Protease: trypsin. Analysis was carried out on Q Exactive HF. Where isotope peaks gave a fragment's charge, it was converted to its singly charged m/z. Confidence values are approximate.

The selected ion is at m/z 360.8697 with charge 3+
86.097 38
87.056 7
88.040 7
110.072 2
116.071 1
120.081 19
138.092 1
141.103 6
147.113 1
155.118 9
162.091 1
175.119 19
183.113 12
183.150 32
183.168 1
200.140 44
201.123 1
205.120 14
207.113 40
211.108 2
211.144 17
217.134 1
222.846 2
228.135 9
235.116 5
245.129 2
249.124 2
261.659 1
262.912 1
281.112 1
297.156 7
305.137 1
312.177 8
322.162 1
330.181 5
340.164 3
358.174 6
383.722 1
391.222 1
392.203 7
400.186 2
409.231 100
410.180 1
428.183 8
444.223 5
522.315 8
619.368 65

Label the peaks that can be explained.
86.10 → immonium L/I
87.06 → a1
110.07 → immonium H
120.08 → immonium F
175.12 → y1
183.11 → LS-H2O internal
183.15 → PL-CO internal
200.14 → a2
201.12 → LS internal
205.12 → y3²⁺
211.11 → b2-NH3
211.14 → PL internal
217.13 → FP-CO internal
228.14 → b2
245.13 → FP internal
261.66 → y4²⁺
297.16 → b3-H2O
312.18 → y2
383.72 → y6²⁺
391.22 → y3-H2O
392.20 → y3-NH3
409.23 → y3
444.22 → b4-H2O
522.32 → y4
619.37 → y5

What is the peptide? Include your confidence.
* NLSFPLPHR [secure]

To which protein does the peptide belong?
Large ribosomal subunit protein eL20 domain-containing protein (VDGE_01079, A0A444SA38), residues 188 to 196 (not unique: other genes encoding it, 1).

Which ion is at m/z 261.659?
At m/z 261.659: y4²⁺, corresponding to the last 4 residues (LPHR), charge 2+.